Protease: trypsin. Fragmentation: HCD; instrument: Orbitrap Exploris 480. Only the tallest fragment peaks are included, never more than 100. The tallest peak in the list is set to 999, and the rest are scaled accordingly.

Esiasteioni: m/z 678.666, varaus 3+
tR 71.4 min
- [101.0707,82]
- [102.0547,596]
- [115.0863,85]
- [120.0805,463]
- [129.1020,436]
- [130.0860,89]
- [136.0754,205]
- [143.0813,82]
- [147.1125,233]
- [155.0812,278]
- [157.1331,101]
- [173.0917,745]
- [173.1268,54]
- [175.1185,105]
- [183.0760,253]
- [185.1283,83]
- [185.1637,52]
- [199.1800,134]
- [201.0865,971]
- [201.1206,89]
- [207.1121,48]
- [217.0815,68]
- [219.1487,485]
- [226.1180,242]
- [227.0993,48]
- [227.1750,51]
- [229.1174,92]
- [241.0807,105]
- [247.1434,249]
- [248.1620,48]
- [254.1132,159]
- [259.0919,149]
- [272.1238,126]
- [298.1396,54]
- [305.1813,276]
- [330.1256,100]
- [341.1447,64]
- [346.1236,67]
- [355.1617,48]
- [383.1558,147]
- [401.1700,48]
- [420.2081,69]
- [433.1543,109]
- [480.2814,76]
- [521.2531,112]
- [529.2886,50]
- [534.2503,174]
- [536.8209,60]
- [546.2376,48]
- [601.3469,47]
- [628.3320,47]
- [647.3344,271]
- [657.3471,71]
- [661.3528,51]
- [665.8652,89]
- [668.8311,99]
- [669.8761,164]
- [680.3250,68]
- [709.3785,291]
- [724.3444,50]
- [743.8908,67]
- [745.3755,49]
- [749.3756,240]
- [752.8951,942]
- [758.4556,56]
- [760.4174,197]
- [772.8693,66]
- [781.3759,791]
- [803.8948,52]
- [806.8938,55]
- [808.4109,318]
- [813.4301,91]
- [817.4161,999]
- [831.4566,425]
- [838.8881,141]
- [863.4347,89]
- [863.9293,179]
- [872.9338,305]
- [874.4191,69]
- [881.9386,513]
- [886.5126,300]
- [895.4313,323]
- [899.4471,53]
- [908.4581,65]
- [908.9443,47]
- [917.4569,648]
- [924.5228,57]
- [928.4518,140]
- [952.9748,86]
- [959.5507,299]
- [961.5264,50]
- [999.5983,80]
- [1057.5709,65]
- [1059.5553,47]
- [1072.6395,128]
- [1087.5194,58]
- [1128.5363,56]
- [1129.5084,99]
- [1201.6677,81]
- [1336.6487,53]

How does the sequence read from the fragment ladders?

Since the precursor at m/z 678.666 has charge 3+, its neutral mass is 2032.976 Da.

The y series is read from the C-terminus and starts from water plus a proton (19.018):
y1 147.1125: +128.0947 = K
y2 248.1620: +101.0495 = T
y3 305.1813: +57.0193 = G
y4 420.2081: +115.0268 = D
y5 534.2503: +114.0422 = N
y6 647.3344: +113.0841 = L/I
y7 760.4174: +113.0830 = L/I
y8 831.4566: +71.0392 = A
y9 959.5507: +128.0941 = K
y10 1072.6395: +113.0888 = L/I
y11 1201.6677: +129.0282 = E
The last y ion falls 832.32 short of MH+, which corresponds to unidentified residues

Start at 1.007 (a proton) and follow the b series from the N-terminus:
b2 201.0865: +200.0792 = a mass that would fit A + E
b3 272.1238: +71.0373 = A
b4 401.1700: +129.0462 = E

Given the precursor mass, the b ion at 401.1700 and the y ion at 1201.6677 break bonds that are 432.15 apart: unidentified residues

That gives (200.0792 Da)AE(432.15 Da)ELKALLNDGTK; these steps do not settle the rest. Mass does not tell L from I, so L stands for either.

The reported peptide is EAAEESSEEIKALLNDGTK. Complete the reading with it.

200.0792 = EA (calculated 200.080)
432.15 = ESSE (calculated 432.149)
Total: 2032.980 Da calculated, 2032.976 Da from the precursor.

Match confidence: 0.99
Peak identities:
147.1125 → y1
248.1620 → y2
305.1813 → y3
420.2081 → y4
534.2503 → y5
647.3344 → y6
760.4174 → y7
831.4566 → y8
959.5507 → y9
480.2814 → y9²⁺
1072.6395 → y10
536.8209 → y10²⁺
1201.6677 → y11
601.3469 → y11²⁺
665.8652 → y12²⁺
709.3785 → y13²⁺
752.8951 → y14²⁺
817.4161 → y15²⁺
881.9386 → y16²⁺
917.4569 → y17²⁺
952.9748 → y18²⁺
201.0865 → b2
272.1238 → b3
401.1700 → b4
129.1020 → y1-H2O
130.0860 → y1-NH3
657.3471 → y12-NH3²⁺
743.8908 → y14-H2O²⁺
808.4109 → y15-H2O²⁺
872.9338 → y16-H2O²⁺
908.4581 → y17-H2O²⁺
908.9443 → y17-NH3²⁺
183.0760 → b2-H2O
254.1132 → b3-H2O
383.1558 → b4-H2O
102.0547 → a1
173.0917 → a2
115.0863 → int. AA-CO
143.0813 → int. AA
157.1331 → int. AL-CO
185.1283 → int. AL
199.1800 → int. LL-CO
217.0815 → int. ES
227.1750 → int. LL
241.0807 → int. EE-H2O
259.0919 → int. EE
346.1236 → int. EES
433.1543 → int. EESS